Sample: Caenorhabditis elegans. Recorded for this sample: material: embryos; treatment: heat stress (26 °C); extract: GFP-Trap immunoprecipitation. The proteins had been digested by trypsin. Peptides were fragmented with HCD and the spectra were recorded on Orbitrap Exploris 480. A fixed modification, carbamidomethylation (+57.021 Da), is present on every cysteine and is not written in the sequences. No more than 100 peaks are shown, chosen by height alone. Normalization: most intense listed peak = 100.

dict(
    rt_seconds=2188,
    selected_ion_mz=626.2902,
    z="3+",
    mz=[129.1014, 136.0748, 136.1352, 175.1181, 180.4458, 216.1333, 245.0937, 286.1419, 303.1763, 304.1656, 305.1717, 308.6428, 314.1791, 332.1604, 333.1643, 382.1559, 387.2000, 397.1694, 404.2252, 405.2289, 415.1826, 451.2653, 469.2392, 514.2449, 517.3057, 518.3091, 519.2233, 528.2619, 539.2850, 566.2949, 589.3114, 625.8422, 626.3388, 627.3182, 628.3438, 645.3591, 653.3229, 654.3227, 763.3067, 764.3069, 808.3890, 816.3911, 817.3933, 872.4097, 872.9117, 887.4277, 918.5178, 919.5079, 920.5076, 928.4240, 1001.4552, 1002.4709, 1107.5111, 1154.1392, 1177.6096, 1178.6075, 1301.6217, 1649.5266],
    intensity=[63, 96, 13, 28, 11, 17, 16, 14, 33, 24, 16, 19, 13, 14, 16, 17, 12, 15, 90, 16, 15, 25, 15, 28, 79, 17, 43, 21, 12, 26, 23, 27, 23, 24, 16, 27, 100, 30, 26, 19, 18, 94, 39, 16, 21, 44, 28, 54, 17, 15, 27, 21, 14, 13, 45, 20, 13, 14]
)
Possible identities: {"KTECPM(ox)LNAYSDYIR": "99%"}
Mods: oxidation on M6
Elemental formula: C80H125N21O27S2
Backbone bonds with an ion: 10 of 14
Observed mass: 1875.849 Da
Order taken from the database: K1-C4, Y13-I14
What each peak is:
mz,ion
136.0748,imm(Y)
175.1181,y1
308.6428,b5^2+
382.1559,b6^2+
451.2653,y3
519.2233,b4
566.2949,y4
653.3229,y5
654.3227,y5 isotope
763.3067,b6
764.3069,b6 isotope
816.3911,y6
817.3933,y6 isotope
887.4277,y7
1001.4552,y8